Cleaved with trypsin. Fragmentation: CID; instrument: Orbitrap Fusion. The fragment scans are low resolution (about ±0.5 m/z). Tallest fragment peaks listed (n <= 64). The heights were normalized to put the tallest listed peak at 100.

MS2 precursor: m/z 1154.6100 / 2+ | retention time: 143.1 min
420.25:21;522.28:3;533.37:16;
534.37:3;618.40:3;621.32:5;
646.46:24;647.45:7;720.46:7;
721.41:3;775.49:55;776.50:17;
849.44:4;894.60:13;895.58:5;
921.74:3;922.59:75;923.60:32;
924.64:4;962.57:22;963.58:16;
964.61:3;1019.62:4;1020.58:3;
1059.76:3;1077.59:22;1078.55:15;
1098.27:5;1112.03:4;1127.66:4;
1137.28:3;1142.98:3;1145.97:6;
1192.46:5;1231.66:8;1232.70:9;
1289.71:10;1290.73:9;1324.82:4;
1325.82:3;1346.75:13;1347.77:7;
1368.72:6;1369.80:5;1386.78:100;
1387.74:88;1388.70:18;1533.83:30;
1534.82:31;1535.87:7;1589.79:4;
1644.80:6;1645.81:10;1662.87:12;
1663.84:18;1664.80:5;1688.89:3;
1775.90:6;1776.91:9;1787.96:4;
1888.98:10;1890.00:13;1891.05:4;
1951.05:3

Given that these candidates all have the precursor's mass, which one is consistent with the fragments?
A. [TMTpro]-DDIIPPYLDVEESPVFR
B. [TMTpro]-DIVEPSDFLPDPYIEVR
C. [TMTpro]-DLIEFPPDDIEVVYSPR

Option C.

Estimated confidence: 99%
Fragment annotation: 420.25 -> b1 | 522.28 -> y4 | 533.37 -> b2 | 534.37 -> b2 isotope | 618.40 -> a3 | 621.32 -> y5 | 646.46 -> b3 | 647.45 -> b3 isotope | 720.46 -> y6 | 721.41 -> y6 isotope | 775.49 -> b4 | 776.50 -> b4 isotope | 849.44 -> y7 | 894.60 -> a5 | 922.59 -> b5 | 923.60 -> b5 isotope | 962.57 -> y8 | 963.58 -> y8 isotope | 1019.62 -> b6 | 1020.58 -> b6 isotope | 1077.59 -> y9 | 1078.55 -> y9 isotope | 1231.66 -> b8 | 1289.71 -> y11 | 1290.73 -> y11 isotope | 1346.75 -> b9 | 1347.77 -> b9 isotope | 1368.72 -> y12-H2O | 1386.78 -> y12 | 1387.74 -> y12 isotope | 1533.83 -> y13 | 1534.82 -> y13 isotope | 1644.80 -> y14-H2O | 1645.81 -> y14-NH3 | 1662.87 -> y14 | 1775.90 -> y15 | 1888.98 -> y16 | 1890.00 -> y16 isotope